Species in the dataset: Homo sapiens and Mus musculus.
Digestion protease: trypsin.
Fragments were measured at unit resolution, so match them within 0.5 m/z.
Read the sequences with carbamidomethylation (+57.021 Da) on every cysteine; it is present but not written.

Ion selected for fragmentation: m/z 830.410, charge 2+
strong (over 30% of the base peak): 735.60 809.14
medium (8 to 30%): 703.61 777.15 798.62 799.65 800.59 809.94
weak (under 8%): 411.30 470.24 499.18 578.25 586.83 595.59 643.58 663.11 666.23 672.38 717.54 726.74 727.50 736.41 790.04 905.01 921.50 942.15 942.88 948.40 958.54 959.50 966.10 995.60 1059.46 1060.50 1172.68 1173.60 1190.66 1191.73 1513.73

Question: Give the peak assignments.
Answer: 958.54 = y8, 1059.46 = y9 +T, 1172.68 = y10 +L, 735.60 = y13²⁺ +PSL, 672.38 = b11²⁺, 470.24 = b4-H2O, 959.50 = y8 M+1, 1060.50 = y9 M+1, 1173.60 = y10 M+1

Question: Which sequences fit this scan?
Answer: {"[Carbamyl]-FPSLLTHNENM[Oxidation]VAK": "high"}